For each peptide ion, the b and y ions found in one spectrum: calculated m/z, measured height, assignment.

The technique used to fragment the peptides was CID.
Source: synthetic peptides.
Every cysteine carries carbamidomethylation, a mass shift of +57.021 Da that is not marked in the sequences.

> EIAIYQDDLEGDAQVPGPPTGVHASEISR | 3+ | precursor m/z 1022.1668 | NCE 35
375.235; 10 (y3) | 400.206; 10 (y7^2+) | 427.255; 20 (b4) | 478.251; 10 (y9^2+) | 504.278; 20 (y4) | 528.775; 10 (y10^2+)
577.302; 10 (y11^2+) | 590.318; 20 (b5) | 591.310; 20 (y5) | 625.828; 190 (y12^2+) | 654.339; 50 (y13^2+) | 662.347; 30 (y6)
702.865; 1000 (y14^2+) | 718.377; 20 (b6) | 752.399; 150 (y15^2+) | 799.406; 40 (y7) | 816.429; 40 (y16^2+) | 833.404; 20 (b7)
851.947; 70 (y17^2+) | 898.474; 40 (y8) | 909.461; 50 (y18^2+) | 937.971; 180 (y19^2+) | 948.431; 50 (b8) | 955.496; 70 (y9)
1002.493; 120 (y20^2+) | 1056.543; 30 (y10) | 1059.035; 40 (y21^2+) | 1061.515; 30 (b9) | 1116.548; 70 (y22^2+) | 1153.596; 40 (y11)
1174.062; 200 (y23^2+) | 1190.558; 40 (b10) | 1202.077; 20 (b23^2+) | 1238.091; 70 (y24^2+) | 1247.579; 30 (b11) | 1250.649; 20 (y12)
1281.111; 20 (b25^2+) | 1307.670; 10 (y13) | 1319.623; 560 (y25^2+) | 1345.633; 20 (b26^2+) | 1362.606; 20 (b12) | 1376.165; 50 (y26^2+)
1402.175; 20 (b27^2+) | 1404.723; 60 (y14) | 1411.683; 110 (y27^2+) | 1433.643; 20 (b13) | 1445.691; 20 (b28^2+) | 1468.225; 30 (y28^2+)
1561.702; 20 (b14) | 1660.770; 130 (b15)

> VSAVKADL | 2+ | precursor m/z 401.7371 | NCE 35
132.102; 20 (y1) | 187.108; 390 (b2) | 258.145; 30 (b3) | 308.687; 40 (y6^2+) | 336.190; 20 (b7^2+) | 352.203; 40 (y7^2+)
357.213; 60 (b4) | 446.261; 110 (y4) | 485.308; 20 (b5) | 545.329; 200 (y5) | 556.345; 10 (b6) | 616.366; 1000 (y6)
671.372; 70 (b7) | 703.398; 330 (y7)

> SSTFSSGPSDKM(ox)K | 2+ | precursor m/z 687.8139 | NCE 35
294.148; 231 (y2) | 422.243; 461 (y3) | 423.187; 77 (b4) | 476.724; 154 (y9^2+) | 537.270; 77 (y4) | 550.258; 461 (y10^2+)
600.782; 539 (y11^2+) | 644.298; 154 (y12^2+) | 654.273; 77 (b7) | 721.355; 539 (y6) | 778.376; 769 (y7) | 865.408; 692 (y8)
952.440; 1000 (y9) | 953.385; 846 (b10) | 1081.480; 154 (b11) | 1099.509; 231 (y10) | 1228.515; 231 (b12)

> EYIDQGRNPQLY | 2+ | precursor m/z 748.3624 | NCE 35
293.113; 30 (b2) | 295.165; 40 (y2) | 406.197; 20 (b3) | 520.277; 170 (y4) | 521.224; 50 (b4) | 537.254; 30 (b9^2+)
545.767; 50 (y9^2+) | 601.283; 320 (b10^2+) | 602.309; 110 (y10^2+) | 634.320; 70 (y5) | 649.283; 270 (b5) | 657.826; 1000 (b11^2+)
683.841; 10 (y11^2+) | 790.421; 20 (y6) | 847.442; 130 (y7) | 862.405; 70 (b7) | 975.501; 50 (y8) | 976.448; 180 (b8)
1073.501; 10 (b9) | 1090.528; 110 (y9) | 1201.560; 70 (b10) | 1203.612; 20 (y10)

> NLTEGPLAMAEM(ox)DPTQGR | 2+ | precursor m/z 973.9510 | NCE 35
329.182; 10 (b3) | 360.199; 30 (y3) | 458.225; 30 (b4) | 461.247; 30 (y4) | 515.246; 40 (b5) | 558.299; 670 (y5)
612.299; 10 (b6) | 673.326; 300 (y6) | 716.832; 180 (y13^2+) | 725.383; 80 (b7) | 745.342; 290 (y14^2+) | 796.420; 220 (b8)
809.864; 160 (y15^2+) | 820.362; 280 (y7) | 860.387; 790 (y16^2+) | 916.930; 60 (y17^2+) | 927.460; 220 (b9) | 949.404; 480 (y8)
998.498; 110 (b10) | 1020.441; 810 (y9) | 1127.540; 120 (b11) | 1151.482; 1000 (y10) | 1222.519; 410 (y11) | 1274.576; 110 (b12)
1335.603; 20 (y12) | 1389.603; 360 (b13) | 1432.656; 320 (y13) | 1489.677; 480 (y14) | 1587.703; 30 (b15) | 1618.720; 100 (y15)
1715.761; 80 (b16) | 1719.768; 30 (y16) | 1772.783; 40 (b17)

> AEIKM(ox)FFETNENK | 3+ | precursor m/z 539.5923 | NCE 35
201.087; 225 (b2) | 261.156; 62 (y2) | 303.148; 62 (y5^2+) | 314.171; 62 (b3) | 367.669; 38 (y6^2+) | 368.689; 62 (b6^2+)
390.198; 50 (y3) | 441.204; 75 (y7^2+) | 442.266; 450 (b4) | 504.241; 213 (y4) | 506.744; 513 (b8^2+) | 514.738; 25 (y8^2+)
557.268; 137 (b9^2+) | 588.255; 38 (y9^2+) | 589.301; 38 (b5) | 605.289; 538 (y5) | 614.289; 50 (b10^2+) | 652.303; 238 (y10^2+)
678.811; 100 (b11^2+) | 708.845; 1000 (y11^2+) | 734.332; 712 (y6) | 735.832; 150 (b12^2+) | 736.370; 425 (b6) | 773.366; 50 (y12^2+)
881.400; 50 (y7) | 883.438; 125 (b7) | 1012.481; 75 (b8)

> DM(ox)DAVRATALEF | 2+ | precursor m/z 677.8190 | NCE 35
263.070; 10 (b2) | 295.129; 70 (y2) | 378.097; 20 (b3) | 408.213; 50 (y3) | 449.134; 30 (b4) | 474.216; 40 (b9^2+)
479.250; 50 (y4) | 530.758; 200 (b10^2+) | 548.202; 60 (b5) | 580.298; 30 (y5) | 595.280; 1000 (b11^2+) | 620.306; 10 (y11^2+)
651.335; 20 (y6) | 704.303; 40 (b6) | 775.340; 40 (b7) | 807.436; 80 (y7) | 876.388; 160 (b8) | 906.504; 30 (y8)
947.425; 200 (b9) | 977.541; 10 (y9) | 1060.509; 420 (b10) | 1092.568; 30 (y10) | 1189.552; 40 (b11)

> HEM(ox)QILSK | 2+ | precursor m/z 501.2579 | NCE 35
147.113; 143 (y1) | 234.145; 571 (y2) | 267.109; 476 (b2) | 328.147; 95 (b5^2+) | 347.229; 381 (y3) | 384.689; 95 (b6^2+)
414.144; 95 (b3) | 428.205; 333 (b7^2+) | 432.728; 95 (y7^2+) | 460.313; 476 (y4) | 542.203; 190 (b4) | 588.372; 95 (y5)
655.287; 524 (b5) | 735.407; 667 (y6) | 768.371; 1000 (b6) | 855.403; 428 (b7) | 864.450; 667 (y7)

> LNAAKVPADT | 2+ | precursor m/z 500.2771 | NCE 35
228.134; 490 (b2) | 235.092; 90 (y2) | 299.171; 270 (b3) | 306.130; 10 (y3) | 315.676; 20 (y6^2+) | 370.208; 190 (b4)
383.235; 50 (b8^2+) | 386.714; 60 (y8^2+) | 403.182; 670 (y4) | 440.748; 530 (b9^2+) | 443.735; 130 (y9^2+) | 597.372; 650 (b6)
630.346; 280 (y6) | 694.425; 30 (b7) | 701.383; 540 (y7) | 765.462; 220 (b8) | 772.420; 1000 (y8) | 880.489; 230 (b9)
886.463; 70 (y9)

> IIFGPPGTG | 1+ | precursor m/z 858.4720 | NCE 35
331.161; 60 (y4) | 428.214; 1000 (y5) | 485.235; 460 (y6) | 528.318; 70 (b5) | 625.371; 50 (b6) | 632.304; 650 (y7)
682.392; 150 (b7) | 745.388; 30 (y8) | 783.440; 540 (b8)

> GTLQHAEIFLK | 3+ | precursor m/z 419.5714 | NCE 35
159.076; 50 (b2) | 260.197; 40 (y2) | 360.718; 40 (y6^2+) | 369.182; 10 (b7^2+) | 400.219; 40 (b4) | 429.248; 70 (y7^2+)
493.277; 100 (y8^2+) | 520.349; 40 (y4) | 549.819; 1000 (y9^2+) | 555.801; 10 (b10^2+) | 649.392; 20 (y5) | 720.429; 20 (y6)